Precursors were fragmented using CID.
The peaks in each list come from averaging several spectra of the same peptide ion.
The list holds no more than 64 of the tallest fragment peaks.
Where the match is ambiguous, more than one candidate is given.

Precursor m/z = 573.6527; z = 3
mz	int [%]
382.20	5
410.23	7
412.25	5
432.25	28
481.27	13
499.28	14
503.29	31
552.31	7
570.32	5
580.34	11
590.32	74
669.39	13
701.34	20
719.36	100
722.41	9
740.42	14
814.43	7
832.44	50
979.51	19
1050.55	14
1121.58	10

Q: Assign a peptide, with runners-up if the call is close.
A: AAVVASVAAFLESAGLSR (99%)

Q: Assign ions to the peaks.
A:
719.36 → y7
590.32 → y6
832.44 → y8
503.29 → y5
432.25 → y4
701.34 → y7-H2O
979.51 → y9
499.28 → b6
740.42 → b9
1050.55 → y10
669.39 → b8
481.27 → b6-H2O
580.34 → b7-H2O
1121.58 → y11
722.41 → b9-H2O
814.43 → y8-H2O
412.25 → b5

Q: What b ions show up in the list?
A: b5, b6, b8 and b9.

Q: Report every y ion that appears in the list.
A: y4, y5, y6, y7, y8, y9, y10 and y11.

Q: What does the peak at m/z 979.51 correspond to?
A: The peak at m/z 979.51 is assigned to y9, which represents the last 9 residues (FLESAGLSR), charge 1+.